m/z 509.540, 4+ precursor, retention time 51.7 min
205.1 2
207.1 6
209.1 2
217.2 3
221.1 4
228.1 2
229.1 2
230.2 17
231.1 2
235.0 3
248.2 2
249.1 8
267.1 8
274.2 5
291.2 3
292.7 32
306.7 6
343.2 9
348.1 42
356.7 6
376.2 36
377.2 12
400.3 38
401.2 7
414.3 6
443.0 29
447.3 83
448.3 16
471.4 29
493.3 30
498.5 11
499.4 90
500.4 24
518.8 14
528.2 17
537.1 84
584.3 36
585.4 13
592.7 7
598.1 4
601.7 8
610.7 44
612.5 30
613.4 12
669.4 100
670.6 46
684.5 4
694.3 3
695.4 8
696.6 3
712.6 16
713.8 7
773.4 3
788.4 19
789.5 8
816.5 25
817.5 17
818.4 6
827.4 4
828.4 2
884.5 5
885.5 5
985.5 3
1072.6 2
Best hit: [+229.1629]-LGVLGFFSTGDQHAK[+229.1629]
Match confidence: 0.99
Also possible: -
PTMs: a TMT 6/10/11-plex tag on the N-terminus and a TMT 6/10/11-plex tag on K15; Explained intensity: 82%; Bond coverage: 14 of 14; From protein: Pyrethroid hydrolase Ces2e (Ces2e, Q8BK48); Residues: 179-193; Organism: Mus musculus; Neutral mass: 2034.131 Da; Order taken from the database: none
What each peak is:
y3²⁺	292.7
b1	343.2
y4²⁺	356.7
y1	376.2
y1 13C	377.2
b2	400.3
b2 13C	401.2
y5²⁺	414.3
y6²⁺	443.0
y2	447.3
y2 13C	448.3
a3	471.4
y7²⁺	493.3
b3	499.4
b3 13C	500.4
y8-NH3²⁺ or y8-H2O²⁺	528.2
y8²⁺	537.1
y3	584.3
y3 13C	585.4
y9²⁺	610.7
b4	612.5
b4 13C	613.4
b5	669.4
b5 13C	670.6
y4-NH3	695.4
y11²⁺ or y4	712.6
a6	788.4
b6	816.5
b6 13C	817.5
y5	827.4
y5 13C	828.4
y6	884.5
y7	985.5
y8	1072.6

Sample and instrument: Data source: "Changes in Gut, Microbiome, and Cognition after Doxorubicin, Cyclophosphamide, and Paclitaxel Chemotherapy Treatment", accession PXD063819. Sample origin: Mus musculus. Mice were treated with chemotherapy (doxorubicin, cyclophosphamide and paclitaxel) to relate intestinal inflammation, gut microbiome changes and cognitive changes. Proteins were quantified in one TMT multiplex combining treated and control samples, split into basic-pH super-fractions. The proteins underwent trypsin digestion. The spectra were recorded on Orbitrap Eclipse. The fragment scans are low resolution (about ±0.5 m/z).